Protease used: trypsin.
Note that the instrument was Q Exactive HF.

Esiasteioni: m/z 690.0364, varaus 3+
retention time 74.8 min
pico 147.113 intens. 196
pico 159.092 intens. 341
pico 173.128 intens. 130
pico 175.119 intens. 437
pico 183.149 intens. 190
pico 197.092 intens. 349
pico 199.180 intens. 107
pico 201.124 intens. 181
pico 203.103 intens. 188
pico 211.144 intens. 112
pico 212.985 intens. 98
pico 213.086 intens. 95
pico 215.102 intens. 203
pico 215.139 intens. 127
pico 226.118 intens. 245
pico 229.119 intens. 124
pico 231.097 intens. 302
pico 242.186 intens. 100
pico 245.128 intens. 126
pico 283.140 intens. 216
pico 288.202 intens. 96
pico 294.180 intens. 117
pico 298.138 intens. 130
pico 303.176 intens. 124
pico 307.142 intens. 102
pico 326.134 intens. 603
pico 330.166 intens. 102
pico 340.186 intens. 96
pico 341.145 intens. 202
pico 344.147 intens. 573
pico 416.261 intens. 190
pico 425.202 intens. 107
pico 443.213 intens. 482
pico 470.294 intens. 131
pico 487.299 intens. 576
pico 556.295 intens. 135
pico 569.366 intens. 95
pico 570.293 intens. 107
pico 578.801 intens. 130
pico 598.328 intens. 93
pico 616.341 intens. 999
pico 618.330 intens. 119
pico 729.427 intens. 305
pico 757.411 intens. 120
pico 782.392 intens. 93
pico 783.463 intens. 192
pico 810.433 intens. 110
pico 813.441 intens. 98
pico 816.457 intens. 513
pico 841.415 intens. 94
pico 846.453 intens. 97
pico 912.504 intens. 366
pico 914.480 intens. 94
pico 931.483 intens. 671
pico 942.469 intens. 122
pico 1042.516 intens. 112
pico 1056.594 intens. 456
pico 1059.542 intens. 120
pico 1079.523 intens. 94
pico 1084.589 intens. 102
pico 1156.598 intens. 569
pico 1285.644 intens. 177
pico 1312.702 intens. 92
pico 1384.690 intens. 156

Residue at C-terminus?
It is arginine (R).

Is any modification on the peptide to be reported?
Yes, report acetylation on the N-terminus.

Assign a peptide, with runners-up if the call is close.
[+42.0106]-ATEVLKVEPQDSIEALQR [0.99]

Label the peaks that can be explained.
internal SI-CO = 173.13; y1 = 175.12; b2-H2O = 197.09; internal SI = 201.12; internal TE-CO = 203.10; internal TE-H2O = 213.09; b2 = 215.10; internal PQ = 226.12; internal EV = 229.12; internal TE = 231.10; internal LK = 242.19; y2 = 303.18; b3-H2O = 326.13; internal TEV = 330.17; internal PQD = 341.15; b3 = 344.15; y3 = 416.26; b4-H2O = 425.20; b4 = 443.21; internal EVLK = 470.29; y4 = 487.30; b5 = 556.30; y10-NH3 2+ = 570.29; y10 2+ = 578.80; y5-H2O = 598.33; y5 = 616.34; y6 = 729.43; b14-H2O 2+ = 782.39; b7 = 783.46; y14 2+ = 813.44; y7 = 816.46; b8 = 912.50; y8 = 931.48; y9-NH3 = 1042.52; y9 = 1059.54; y10 = 1156.60; y11 = 1285.64

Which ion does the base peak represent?
The ion observed at m/z 616.341 is y5. It represents the last 5 residues (EALQR), charge 1+.

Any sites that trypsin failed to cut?
Cleavage did not occur after K6; the total is 1.

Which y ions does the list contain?
y1, y2, y3, y4, y5, y6, y7, y8, y9, y10, y11 and y14.